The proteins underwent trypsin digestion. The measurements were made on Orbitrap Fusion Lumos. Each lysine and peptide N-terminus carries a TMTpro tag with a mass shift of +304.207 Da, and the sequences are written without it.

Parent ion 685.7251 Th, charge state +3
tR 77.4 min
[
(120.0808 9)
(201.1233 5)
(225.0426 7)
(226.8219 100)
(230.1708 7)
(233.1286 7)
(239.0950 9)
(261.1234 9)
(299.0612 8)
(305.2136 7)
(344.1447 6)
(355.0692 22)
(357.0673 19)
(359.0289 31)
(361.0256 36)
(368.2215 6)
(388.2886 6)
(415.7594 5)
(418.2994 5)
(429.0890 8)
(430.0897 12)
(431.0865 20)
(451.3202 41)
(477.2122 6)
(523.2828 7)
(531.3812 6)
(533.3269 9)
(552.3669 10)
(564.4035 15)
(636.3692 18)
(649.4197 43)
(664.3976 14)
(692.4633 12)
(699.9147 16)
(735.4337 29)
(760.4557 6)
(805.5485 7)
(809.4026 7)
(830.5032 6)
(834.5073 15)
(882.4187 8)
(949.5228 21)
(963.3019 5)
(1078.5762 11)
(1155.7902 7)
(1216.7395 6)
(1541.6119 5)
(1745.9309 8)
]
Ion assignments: 451.3202 -> y(1) +K, 552.3669 -> y(2) +T, 649.4197 -> y(3) +P, 523.2828 -> b(1) +W(diox), 636.3692 -> b(2) +L, 735.4337 -> b(3) +V, 834.5073 -> b(4) +V, 949.5228 -> b(5) +D, 1078.5762 -> b(6) +E, 760.4557 -> y(4)-NH3, 344.1447 -> int. VDE, 305.2136 -> cleaved tag
Assignment: W(diox)LVVDEVTQPTK [90%]
PTMs: dioxidation on W1; Chemical formula: C81[13C]14H153N17[15N]4O28; Cleavages seen: 9 of 11; Neutral mass: 2054.153 Da; Order not shown by the fragments: V7-Q9